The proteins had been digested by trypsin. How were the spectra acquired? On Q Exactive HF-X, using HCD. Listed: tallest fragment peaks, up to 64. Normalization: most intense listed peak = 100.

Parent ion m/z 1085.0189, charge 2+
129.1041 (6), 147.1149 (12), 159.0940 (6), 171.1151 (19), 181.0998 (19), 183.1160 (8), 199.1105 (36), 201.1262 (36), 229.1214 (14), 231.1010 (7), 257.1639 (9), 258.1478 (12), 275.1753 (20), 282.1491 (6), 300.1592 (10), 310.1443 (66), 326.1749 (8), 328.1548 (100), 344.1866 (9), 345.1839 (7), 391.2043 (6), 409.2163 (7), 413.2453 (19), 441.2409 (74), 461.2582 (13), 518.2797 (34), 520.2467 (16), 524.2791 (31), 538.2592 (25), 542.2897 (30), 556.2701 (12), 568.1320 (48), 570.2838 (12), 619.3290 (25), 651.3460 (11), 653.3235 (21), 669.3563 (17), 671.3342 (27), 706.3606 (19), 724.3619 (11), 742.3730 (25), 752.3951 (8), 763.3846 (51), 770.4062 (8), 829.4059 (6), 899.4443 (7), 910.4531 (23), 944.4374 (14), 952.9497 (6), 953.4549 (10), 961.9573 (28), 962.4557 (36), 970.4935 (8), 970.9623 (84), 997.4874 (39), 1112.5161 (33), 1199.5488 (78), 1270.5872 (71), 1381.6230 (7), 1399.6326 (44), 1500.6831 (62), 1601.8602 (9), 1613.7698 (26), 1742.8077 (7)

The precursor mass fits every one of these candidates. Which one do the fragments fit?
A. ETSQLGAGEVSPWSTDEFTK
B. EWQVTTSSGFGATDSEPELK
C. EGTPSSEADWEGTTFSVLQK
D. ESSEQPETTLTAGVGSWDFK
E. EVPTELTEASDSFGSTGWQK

Best fit: E
Ion matches (b and y): 3 for A, 1 for B, 2 for C, 2 for D and 23 for E.

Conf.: very high
Interpreted peaks: internal-PTE (328.1548), y18 2+ (970.9623), y11 (1199.5488), internal-PTEL (441.2409), y12 (1270.5872), internal-PTE-H2O (310.1443), y14 (1500.6831), y7 (763.3846), y13 (1399.6326), y9 (997.4874), y18-NH3 2+ (962.4557), internal-PT (199.1105), a2 (201.1262), y4 (518.2797), y10 (1112.5161), internal-PTELT (542.2897), y18-H2O 2+ (961.9573), internal-PTELTE (671.3342), y15 (1613.7698), y5 (619.3290), b5-H2O (538.2592), y8 (910.4531), y2 (275.1753), internal-PT-CO (171.1151), y6 (706.3606), internal-PT-H2O (181.0998), b6 (669.3563), b2 (229.1214), y3 (461.2582), y2-NH3 (258.1478), y1 (147.1149), b5 (556.2701), b6-H2O (651.3460), internal-TEL (344.1866), y2-H2O (257.1639), b3 (326.1749), b7-H2O (752.3951), b9 (970.4935), b7 (770.4062), b4-H2O (409.2163), y13-H2O (1381.6230), b8 (899.4443), internal-TE (231.1010), y16 (1742.8077), W immonium (159.0940), y1-H2O (129.1041)